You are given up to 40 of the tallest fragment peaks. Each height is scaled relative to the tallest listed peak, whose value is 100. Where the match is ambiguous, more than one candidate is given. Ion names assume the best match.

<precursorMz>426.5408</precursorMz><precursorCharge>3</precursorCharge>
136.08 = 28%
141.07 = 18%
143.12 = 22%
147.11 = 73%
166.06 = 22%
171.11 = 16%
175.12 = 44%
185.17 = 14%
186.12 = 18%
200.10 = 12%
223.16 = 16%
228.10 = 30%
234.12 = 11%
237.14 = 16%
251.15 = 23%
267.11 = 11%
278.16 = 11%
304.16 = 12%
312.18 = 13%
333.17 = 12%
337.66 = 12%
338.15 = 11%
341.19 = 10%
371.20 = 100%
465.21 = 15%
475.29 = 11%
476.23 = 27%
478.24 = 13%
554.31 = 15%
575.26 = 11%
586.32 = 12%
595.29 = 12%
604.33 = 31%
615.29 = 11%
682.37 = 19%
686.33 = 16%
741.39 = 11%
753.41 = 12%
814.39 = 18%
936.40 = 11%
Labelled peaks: 147.11 (y1); 278.16 (y2); 478.24 (y4); 615.29 (y5); 686.33 (y6); 814.39 (y7); 476.23 (y8++); 228.10 (b2); 465.21 (b8++); 575.26 (b5-NH3); 200.10 (a2)
Proposed sequence: [Acetyl]-ANVHQAHEAMK
Confidence in the match: 85%
Modifications: acetylation on the N-terminus | Elemental formula: C53H84N18O17S | Precursor mass error: +1.8 ppm | Share of listed intensity explained: 30% | Bonds covered: 9 of 10 | Species: Bombyx mori

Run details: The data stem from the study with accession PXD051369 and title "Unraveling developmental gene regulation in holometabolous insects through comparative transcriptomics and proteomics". organism=Bombyx mori. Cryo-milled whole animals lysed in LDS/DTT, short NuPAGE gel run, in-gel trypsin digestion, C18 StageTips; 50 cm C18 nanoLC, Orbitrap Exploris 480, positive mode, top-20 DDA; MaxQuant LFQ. The sample: material: whole animal; time: pupa, day 3 post-pupation; stage: pupa. Digestion enzyme: trypsin. MS/MS on Orbitrap Exploris 480, fragmentation by HCD.